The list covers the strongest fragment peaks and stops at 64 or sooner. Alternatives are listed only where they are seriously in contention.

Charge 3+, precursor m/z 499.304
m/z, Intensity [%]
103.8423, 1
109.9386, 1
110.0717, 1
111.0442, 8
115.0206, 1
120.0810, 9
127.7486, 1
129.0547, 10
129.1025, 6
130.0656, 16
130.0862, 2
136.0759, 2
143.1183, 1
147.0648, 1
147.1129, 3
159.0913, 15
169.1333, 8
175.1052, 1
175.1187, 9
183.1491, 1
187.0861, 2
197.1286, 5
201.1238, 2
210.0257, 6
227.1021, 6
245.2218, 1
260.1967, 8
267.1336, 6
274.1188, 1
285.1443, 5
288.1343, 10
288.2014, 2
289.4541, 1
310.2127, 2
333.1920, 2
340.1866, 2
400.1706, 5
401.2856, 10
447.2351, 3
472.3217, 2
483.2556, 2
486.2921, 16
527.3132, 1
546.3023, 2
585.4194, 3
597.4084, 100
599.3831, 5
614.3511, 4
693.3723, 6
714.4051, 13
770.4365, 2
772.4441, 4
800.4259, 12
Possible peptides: {"DKGLLSWVPVLLR": "99%"}
Formula: C71H118N18O17
Theoretical neutral mass: 1494.8922 Da
Share of listed intensity explained: 51%
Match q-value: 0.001
Protein match: CSC1-like protein 2 (NEMVEDRAFT_v1g177567, A7RGG4)
Organism: Nematostella vectensis
Order taken from the database: D1-L5, P9-V10
Annotated peaks:
y1 +R 175.1187
y2 +L 288.2014
y3 +L 401.2856
y5 +PV 597.4084
b5 527.3132
b6 +S 614.3511
b7 +W 800.4259
b2-NH3 227.1021
internal-VP-CO 169.1333
internal-VP 197.1286
internal-LS 201.1238
internal-SW 274.1188
internal-PVL 310.2127
imm. W 159.0913

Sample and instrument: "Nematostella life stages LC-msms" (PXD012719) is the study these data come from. organism=Nematostella vectensis. The digest was prepared with trypsin. Tandem mass spectra were obtained on Q Exactive. Peaks come from MaxQuant's processed lists, in which most multiply charged fragments are given as 1+.